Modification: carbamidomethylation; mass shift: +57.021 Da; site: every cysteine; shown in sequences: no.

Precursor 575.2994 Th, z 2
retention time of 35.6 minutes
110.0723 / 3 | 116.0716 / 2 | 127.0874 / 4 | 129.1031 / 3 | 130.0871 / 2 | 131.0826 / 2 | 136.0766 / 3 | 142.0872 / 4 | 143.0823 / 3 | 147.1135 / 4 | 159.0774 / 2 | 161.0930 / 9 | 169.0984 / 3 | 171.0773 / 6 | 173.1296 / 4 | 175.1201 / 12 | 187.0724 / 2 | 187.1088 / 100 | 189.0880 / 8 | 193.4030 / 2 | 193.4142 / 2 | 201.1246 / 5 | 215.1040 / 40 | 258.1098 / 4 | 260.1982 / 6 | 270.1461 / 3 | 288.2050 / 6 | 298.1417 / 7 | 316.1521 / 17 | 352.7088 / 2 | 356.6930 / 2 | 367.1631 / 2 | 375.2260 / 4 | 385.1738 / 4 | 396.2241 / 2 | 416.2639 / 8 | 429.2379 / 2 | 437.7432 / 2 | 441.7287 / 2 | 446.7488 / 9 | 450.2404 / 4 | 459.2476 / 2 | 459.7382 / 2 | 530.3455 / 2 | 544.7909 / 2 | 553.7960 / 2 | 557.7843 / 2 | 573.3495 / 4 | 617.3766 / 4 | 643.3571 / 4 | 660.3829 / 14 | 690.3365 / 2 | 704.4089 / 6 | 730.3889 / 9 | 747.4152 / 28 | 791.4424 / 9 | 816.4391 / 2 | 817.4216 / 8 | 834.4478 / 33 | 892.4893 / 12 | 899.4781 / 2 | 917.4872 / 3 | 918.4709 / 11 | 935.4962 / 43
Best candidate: DVTSSSR[+0.9840]QIR
Match confidence: strong
Runners-up: DVTSSSRQ[+0.9840]IR [very weak]
Mods: citrullination on R7
Elemental formula: C45H80N16O19
Precursor error: +4.9 ppm
Bond coverage: 8 of 9
Protein: Keratin, type I cytoskeletal 14 (KRT14, P02533)
Taxon: Homo sapiens
Neutral mass: 1148.584 Da
Matched peaks (first sequence):
110.0723 / 3 ? | 116.0716 / 2 ? | 127.0874 / 4 ? | 129.1031 / 3 ? | 130.0871 / 2 ? | 131.0826 / 2 ? | 136.0766 / 3 ? | 142.0872 / 4 ? | 143.0823 / 3 ? | 147.1135 / 4 ? | 159.0774 / 2 ? | 161.0930 / 9 int. TS-CO | 169.0984 / 3 ? | 171.0773 / 6 int. TS-H2O | 173.1296 / 4 int. VT-CO | 175.1201 / 12 y1 | 187.0724 / 2 ? | 187.1088 / 100 a2 | 189.0880 / 8 int. TS | 193.4030 / 2 ? | 193.4142 / 2 ? | 201.1246 / 5 int. VT | 215.1040 / 40 b2 | 258.1098 / 4 ? | 260.1982 / 6 ? | 270.1461 / 3 ? | 288.2050 / 6 y2 | 298.1417 / 7 b3-H2O | 316.1521 / 17 b3 | 352.7088 / 2 ? | 356.6930 / 2 ? | 367.1631 / 2 ? | 375.2260 / 4 ? | 385.1738 / 4 b4-H2O | 396.2241 / 2 ? | 416.2639 / 8 y3 | 429.2379 / 2 ? | 437.7432 / 2 ? | 441.7287 / 2 ? | 446.7488 / 9 ? | 450.2404 / 4 ? | 459.2476 / 2 y8-H2O^2 | 459.7382 / 2 y8-NH3^2 | 530.3455 / 2 ? | 544.7909 / 2 ? | 553.7960 / 2 ? | 557.7843 / 2 ? | 573.3495 / 4 y4 | 617.3766 / 4 ? | 643.3571 / 4 y5-NH3 | 660.3829 / 14 y5 | 690.3365 / 2 ? | 704.4089 / 6 ? | 730.3889 / 9 y6-NH3 | 747.4152 / 28 y6 | 791.4424 / 9 ? | 816.4391 / 2 y7-H2O | 817.4216 / 8 y7-NH3 | 834.4478 / 33 y7 | 892.4893 / 12 ? | 899.4781 / 2 ? | 917.4872 / 3 y8-H2O | 918.4709 / 11 y8-NH3 | 935.4962 / 43 y8

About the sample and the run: organism=Homo sapiens. Conditions of this sample: material: saliva; clinical group: healthy; fraction: 2. Proteolysis was carried out with trypsin. Fragmentation mode: HCD.